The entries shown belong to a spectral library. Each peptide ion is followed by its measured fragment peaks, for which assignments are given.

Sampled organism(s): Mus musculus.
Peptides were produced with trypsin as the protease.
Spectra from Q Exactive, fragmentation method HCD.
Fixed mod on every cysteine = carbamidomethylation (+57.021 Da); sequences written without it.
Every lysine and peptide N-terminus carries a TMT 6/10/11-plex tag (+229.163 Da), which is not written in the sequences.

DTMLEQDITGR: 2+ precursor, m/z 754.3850
101.072, 0.017 = immonium Q
102.056, 0.020 = immonium E
112.087, 0.123 = immonium R-NH3
113.071, 0.018
115.087, 0.067
116.071, 0.073
157.109, 0.017 = y1-H2O
158.093, 0.292 = y1-NH3
159.077, 0.045 = internal TG
172.108, 0.078
173.092, 0.019
173.150, 0.015
175.119, 0.367 = y1
175.156, 0.018
176.160, 0.047
186.153, 0.049
187.145, 0.016 = internal IT-CO
188.160, 0.066
198.087, 0.021
201.123, 0.021 = internal DI-CO
215.114, 0.146 = y2-NH3
215.139, 0.061 = internal IT
226.082, 0.040
227.066, 0.042
229.119, 0.014 = internal DI
230.170, 0.354 = tag ion
232.141, 0.094 = y2
240.098, 0.046 = internal EQ-H2O
243.134, 0.043 = internal LE
244.093, 0.107 = internal QD
244.165, 0.016
247.197, 0.014
248.181, 0.070
258.109, 0.015 = internal EQ
273.156, 0.016
273.212, 0.172
316.162, 0.145 = y3-NH3
330.166, 0.018 = internal DIT
333.188, 0.117 = y3
338.098, 0.031
345.197, 0.560 = b1
345.689, 0.014
355.126, 0.099 = internal EQD-H2O
356.109, 0.038
357.178, 0.015 = internal QDI
367.209, 0.037
373.135, 0.050 = internal EQD
376.276, 0.034
402.219, 0.062
402.247, 0.057
410.711, 0.015
411.236, 0.018
418.250, 0.132 = a2
428.236, 0.029 = b2-H2O
428.262, 0.039 = y4-H2O
429.246, 0.043 = y4-NH3
440.215, 0.037
446.245, 0.268 = b2
446.273, 1.000 = y4
456.258, 0.017
486.220, 0.035 = internal LEQD
505.265, 0.021
533.259, 0.062
549.291, 0.135 = a3
559.275, 0.043 = b3-H2O
561.300, 0.042 = y5
577.286, 0.428 = b3
646.330, 0.037
662.376, 0.104 = a4
672.334, 0.041 = y6-NH3
674.437, 0.033
689.358, 0.170 = y6
690.369, 0.479 = b4
732.371, 0.060
745.380, 0.042 = p-H2O^2
745.882, 0.091
791.418, 0.020 = a5
792.421, 0.045
818.400, 0.069 = y7
819.411, 0.308 = b5
836.437, 0.035
931.483, 0.084 = y8
947.470, 0.072 = b6
965.480, 0.015
1044.486, 0.039 = b7-H2O
1045.479, 0.048 = b7-NH3
1047.474, 0.013
1062.500, 0.497 = b7
1119.545, 0.020
1120.552, 0.030
1145.560, 0.014 = y10-H2O
1163.574, 0.176 = y10
1175.588, 0.029 = b8
1278.606, 0.052
1332.615, 0.017
1333.620, 0.033
1334.619, 0.051
1349.642, 0.063
1350.634, 0.210
1352.646, 0.222
Match probability: 99%